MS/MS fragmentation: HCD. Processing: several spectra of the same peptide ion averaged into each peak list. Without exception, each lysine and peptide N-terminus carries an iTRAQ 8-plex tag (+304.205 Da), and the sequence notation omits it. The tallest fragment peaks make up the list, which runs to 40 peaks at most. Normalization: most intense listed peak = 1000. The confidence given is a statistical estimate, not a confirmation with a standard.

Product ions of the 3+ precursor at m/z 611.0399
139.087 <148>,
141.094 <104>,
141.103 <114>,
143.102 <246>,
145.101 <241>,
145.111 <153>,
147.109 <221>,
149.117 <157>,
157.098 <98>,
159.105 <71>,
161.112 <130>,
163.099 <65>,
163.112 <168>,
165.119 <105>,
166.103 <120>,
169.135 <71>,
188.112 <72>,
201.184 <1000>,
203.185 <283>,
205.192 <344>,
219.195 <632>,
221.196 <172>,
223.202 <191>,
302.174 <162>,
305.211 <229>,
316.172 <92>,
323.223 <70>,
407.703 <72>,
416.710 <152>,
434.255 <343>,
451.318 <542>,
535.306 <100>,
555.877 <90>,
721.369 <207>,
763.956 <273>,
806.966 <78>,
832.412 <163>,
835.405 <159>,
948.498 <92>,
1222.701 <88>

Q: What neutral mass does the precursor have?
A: 1830.098 Da, found by subtracting 1.00728 from the m/z and multiplying the difference by 3.

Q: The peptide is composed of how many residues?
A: 8 residues in total.

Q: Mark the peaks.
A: 451.318 [y1 +K] | 555.877 [y4++ +NLK] | 434.255 [b1 +E] | 535.306 [b2 +T] | 721.369 [b4 +AD] | 835.405 [b5 +N] | 948.498 [b6 +L] | 305.211 [intact tag]

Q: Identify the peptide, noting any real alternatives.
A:
* ETADNLKK: 99%

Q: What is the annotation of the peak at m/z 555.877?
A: m/z 555.877 is assigned as y4++, that is, the last 4 residues (NLKK), charge 2+.

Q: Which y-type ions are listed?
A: y1 and y4.

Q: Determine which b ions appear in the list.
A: b1, b2, b4, b5 and b6.

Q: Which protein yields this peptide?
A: Protein translocase subunit SecY (secY, P0AGA2), residues 341 to 348.